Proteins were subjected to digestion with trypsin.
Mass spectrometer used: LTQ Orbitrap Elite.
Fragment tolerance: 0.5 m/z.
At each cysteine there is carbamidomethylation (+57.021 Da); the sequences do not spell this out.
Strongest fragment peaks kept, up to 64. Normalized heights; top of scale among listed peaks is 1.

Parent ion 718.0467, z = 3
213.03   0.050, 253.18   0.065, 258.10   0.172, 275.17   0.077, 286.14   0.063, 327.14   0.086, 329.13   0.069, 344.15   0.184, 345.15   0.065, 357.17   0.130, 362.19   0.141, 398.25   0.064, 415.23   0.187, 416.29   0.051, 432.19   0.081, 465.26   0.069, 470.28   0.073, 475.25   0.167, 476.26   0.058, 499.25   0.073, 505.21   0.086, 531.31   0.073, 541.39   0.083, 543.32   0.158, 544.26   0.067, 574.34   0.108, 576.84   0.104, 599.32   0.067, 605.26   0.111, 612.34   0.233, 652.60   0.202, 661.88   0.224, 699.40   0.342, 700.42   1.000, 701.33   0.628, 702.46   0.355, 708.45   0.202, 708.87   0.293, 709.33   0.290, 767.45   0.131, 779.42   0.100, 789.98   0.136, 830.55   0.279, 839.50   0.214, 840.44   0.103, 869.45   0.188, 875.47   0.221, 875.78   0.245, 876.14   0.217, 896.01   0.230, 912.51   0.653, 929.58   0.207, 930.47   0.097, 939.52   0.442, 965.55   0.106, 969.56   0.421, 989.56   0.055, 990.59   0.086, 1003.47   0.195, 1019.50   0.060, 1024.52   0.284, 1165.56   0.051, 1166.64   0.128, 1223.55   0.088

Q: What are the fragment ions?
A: 258.10: y3-NH3; 275.17: y3; 329.13: b3; 344.15: y4-H2O; 362.19: y4; 398.25: a4; 465.26: y10++; 475.25: y5; 476.26: y5 13C; 541.39: b5 or b11++; 574.34: y6; 576.84: b12++; 661.88: b14++; 789.98: b17++; 830.55: y9; 839.50: b18++; 896.01: b19++; 912.51: y20++; 929.58: y10; 930.47: y10 13C; 939.52: b20++; 969.56: y21++; 1003.47: b22++; 1019.50: y22++; 1024.52: b10; 1223.55: b13

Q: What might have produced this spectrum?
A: DVNPDEAVAIGAAVQGAVLSGAK, almost certain

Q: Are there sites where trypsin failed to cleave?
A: Missed sites: 0.

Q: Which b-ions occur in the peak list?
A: b3, b10, b12, b13, b14, b17, b18, b19, b20 and b22.

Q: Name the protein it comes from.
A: Chaperone protein DnaK (dnaK, A0A1E7YMD0), residues 364 to 386.

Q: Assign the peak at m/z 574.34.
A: The peak at m/z 574.34 comes from y6, that is, the last 6 residues (VLSGAK), charge 1+.